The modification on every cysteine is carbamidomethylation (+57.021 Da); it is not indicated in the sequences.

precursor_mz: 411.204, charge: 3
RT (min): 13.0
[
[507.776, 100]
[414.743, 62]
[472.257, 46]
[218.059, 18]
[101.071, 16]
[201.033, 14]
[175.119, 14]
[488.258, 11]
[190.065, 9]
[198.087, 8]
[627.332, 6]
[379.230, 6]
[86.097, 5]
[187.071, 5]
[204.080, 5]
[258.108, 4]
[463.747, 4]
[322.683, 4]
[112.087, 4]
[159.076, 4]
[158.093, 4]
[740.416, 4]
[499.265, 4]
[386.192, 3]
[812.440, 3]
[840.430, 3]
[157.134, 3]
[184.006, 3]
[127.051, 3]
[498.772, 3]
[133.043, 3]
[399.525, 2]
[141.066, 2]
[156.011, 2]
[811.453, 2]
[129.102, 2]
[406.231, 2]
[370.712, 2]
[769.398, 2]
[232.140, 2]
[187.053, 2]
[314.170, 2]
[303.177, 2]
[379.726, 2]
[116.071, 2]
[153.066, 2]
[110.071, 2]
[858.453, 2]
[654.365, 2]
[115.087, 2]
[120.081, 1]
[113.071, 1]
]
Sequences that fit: {"GCADALRGQGAR": "99%"}
Elemental formula: C47H82N20O17S
Calculated mass: 1230.5888 Da
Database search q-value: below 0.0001
Protein match: Adenosylhomocysteinase (ahcY, Q0RAY6)
Residues: 261-272
Species: Frankia alni
Peak annotations:
[
[507.776, 100] [y10++]
[414.743, 62] [y8++]
[472.257, 46] [y9++]
[218.059, 18] [b2+]
[101.071, 16] [immonium Q]
[201.033, 14] [?]
[175.119, 14] [y1+]
[488.258, 11] [y5+]
[190.065, 9] [a2+]
[198.087, 8] [?]
[627.332, 6] [y6-NH3+]
[379.230, 6] [?]
[86.097, 5] [immonium L/I]
[187.071, 5] [internal AD]
[204.080, 5] [?]
[258.108, 4] [internal ADA]
[463.747, 4] [y9-NH3++]
[322.683, 4] [y6++]
[112.087, 4] [immonium R-NH3]
[159.076, 4] [internal AD-CO]
[158.093, 4] [y1-NH3+]
[740.416, 4] [y7-NH3+]
[499.265, 4] [y10-NH3++]
[386.192, 3] [?]
[812.440, 3] [?]
[840.430, 3] [?]
[157.134, 3] [?]
[184.006, 3] [?]
[127.051, 3] [?]
[498.772, 3] [y10-H2O++]
[133.043, 3] [immonium C(cam)]
[399.525, 2] [?]
[141.066, 2] [?]
[156.011, 2] [?]
[811.453, 2] [y8-NH3+]
[129.102, 2] [?]
[406.231, 2] [y8-NH3++]
[370.712, 2] [y7-NH3++]
[769.398, 2] [?]
[232.140, 2] [?]
[187.053, 2] [?]
[314.170, 2] [y6-NH3++]
[303.177, 2] [y3+]
[379.726, 2] [?]
[116.071, 2] [?]
[153.066, 2] [?]
[110.071, 2] [?]
[858.453, 2] [?]
[654.365, 2] [?]
[115.087, 2] [?]
[120.081, 1] [?]
[113.071, 1] [?]
]

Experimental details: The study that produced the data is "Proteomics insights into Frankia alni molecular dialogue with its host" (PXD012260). This one is from Frankia alni ACN14a. Protease used: trypsin. Recorded on Q Exactive.